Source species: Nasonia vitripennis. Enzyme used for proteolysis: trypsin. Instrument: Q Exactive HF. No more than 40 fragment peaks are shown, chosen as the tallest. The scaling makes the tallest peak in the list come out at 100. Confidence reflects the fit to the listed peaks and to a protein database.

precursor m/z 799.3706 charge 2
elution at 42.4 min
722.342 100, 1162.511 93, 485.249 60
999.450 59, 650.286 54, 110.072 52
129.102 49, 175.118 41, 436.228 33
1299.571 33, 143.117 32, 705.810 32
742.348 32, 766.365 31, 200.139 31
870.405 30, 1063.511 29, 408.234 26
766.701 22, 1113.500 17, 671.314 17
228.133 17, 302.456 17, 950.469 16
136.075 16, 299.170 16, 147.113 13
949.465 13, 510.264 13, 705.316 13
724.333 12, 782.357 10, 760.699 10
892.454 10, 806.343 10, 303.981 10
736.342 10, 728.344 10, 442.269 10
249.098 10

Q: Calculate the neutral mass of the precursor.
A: 1596.727 Da, from (m/z − 1.00728) × 2.

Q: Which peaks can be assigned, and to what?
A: 175.118: y1 +R, 485.249: y3 +YF, 671.314: y5 +AD, 742.348: y6 +A, 870.405: y7 +Q, 999.450: y8 +E, 1162.511: y9 +Y, 1299.571: y10 +H, 650.286: y10²⁺, 299.170: b3 +AVQ, 436.228: b4 +H, 1113.500: b10, 724.333: y6-H2O, 705.316: y11-H2O²⁺, 705.810: y11-NH3²⁺, 143.117: a2, 408.234: a4, 200.139: int(VQ-CO), 228.133: int(VQ), 110.072: Imm-H, 136.075: Imm-Y

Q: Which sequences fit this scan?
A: AVQHYEQAADYFR (0.99)